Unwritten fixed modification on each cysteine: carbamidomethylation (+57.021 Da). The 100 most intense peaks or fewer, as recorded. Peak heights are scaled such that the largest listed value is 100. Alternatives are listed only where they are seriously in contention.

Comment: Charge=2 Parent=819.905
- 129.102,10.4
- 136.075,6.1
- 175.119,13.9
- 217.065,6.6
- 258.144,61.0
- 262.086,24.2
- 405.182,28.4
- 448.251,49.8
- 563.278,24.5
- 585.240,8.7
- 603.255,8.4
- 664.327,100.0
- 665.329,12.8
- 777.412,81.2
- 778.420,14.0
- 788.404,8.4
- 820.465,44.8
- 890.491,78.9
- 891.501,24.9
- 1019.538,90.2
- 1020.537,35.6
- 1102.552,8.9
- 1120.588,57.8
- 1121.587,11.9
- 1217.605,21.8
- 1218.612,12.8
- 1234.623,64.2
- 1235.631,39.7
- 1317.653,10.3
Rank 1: SGIM(ox)NTELITDSSVR
Confidence in the match: almost certain, 99%
Modifications: oxidation on M4
Chemical formula: C66H115N19O27S
Calculated mass: 1637.7931 Da
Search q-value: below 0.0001
From protein: Indole-3-acetic acid-amido synthetase GH3.6 (GH3-15, A0A3Q7J1F6)
Position in protein: 251-265
Precursor neutral mass: 1637.795 Da
Order taken from the database: S1-I3, S12-V14
Fragment annotation: y1 175.119, y4 448.251, y5 563.278, y6 664.327, y7 777.412, y8 890.491, y9 1019.538, y10 1120.588, y11 1234.623, b3 258.144, b4 405.182, y11-NH3 1217.605, int M(ox)N 262.086, y6 isotope 665.329, y7 isotope 778.420, y8 isotope 891.501, y9 isotope 1020.537, y10 isotope 1121.587, y11-NH3 isotope 1218.612, y11 isotope 1235.631

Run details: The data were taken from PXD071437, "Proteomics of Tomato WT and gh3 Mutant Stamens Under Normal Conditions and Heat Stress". Sample: Solanum lycopersicum. Recorded for this sample: strain: Micro-Tom; material: stamens from 10 mm floral buds. Protease: trypsin. The data come from Q Exactive.